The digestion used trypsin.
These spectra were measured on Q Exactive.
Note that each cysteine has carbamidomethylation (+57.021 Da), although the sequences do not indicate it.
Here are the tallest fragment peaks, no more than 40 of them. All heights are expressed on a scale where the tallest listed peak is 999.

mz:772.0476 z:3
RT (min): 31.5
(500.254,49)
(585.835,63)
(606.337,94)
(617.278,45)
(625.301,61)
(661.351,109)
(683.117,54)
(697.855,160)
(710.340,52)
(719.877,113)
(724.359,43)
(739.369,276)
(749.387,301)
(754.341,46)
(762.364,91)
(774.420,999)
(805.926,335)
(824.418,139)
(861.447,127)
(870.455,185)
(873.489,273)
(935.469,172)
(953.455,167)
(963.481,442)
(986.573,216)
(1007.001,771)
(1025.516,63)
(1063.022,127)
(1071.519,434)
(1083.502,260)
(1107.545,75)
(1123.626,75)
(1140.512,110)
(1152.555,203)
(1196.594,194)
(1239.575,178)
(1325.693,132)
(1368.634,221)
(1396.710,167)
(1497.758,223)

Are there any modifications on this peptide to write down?
None.

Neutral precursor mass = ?
The neutral mass is 2313.121 Da, from (m/z − 1.00728) × 3.

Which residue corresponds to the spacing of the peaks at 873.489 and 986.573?
They sit 113.084 apart, and that matches leucine or isoleucine (L/I) (residue mass 113.084).

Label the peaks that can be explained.
774.420 -> y8 | 1007.001 -> y20^2 | 963.481 -> y19^2 | 1071.519 -> y21^2 | 805.926 -> y16^2 | 749.387 -> y15^2 | 873.489 -> y9 | 1497.758 -> y15 | 986.573 -> y10 | 870.455 -> y17^2 | 1396.710 -> y14 | 1325.693 -> y13 | 861.447 -> y17-18^2 | 1063.022 -> y21-17^2 | 606.337 -> y6 | 1123.626 -> y11 | 500.254 -> internal-PATMV

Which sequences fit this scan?
TAESGEELTADSHLVPATMVGAK, probability 0.99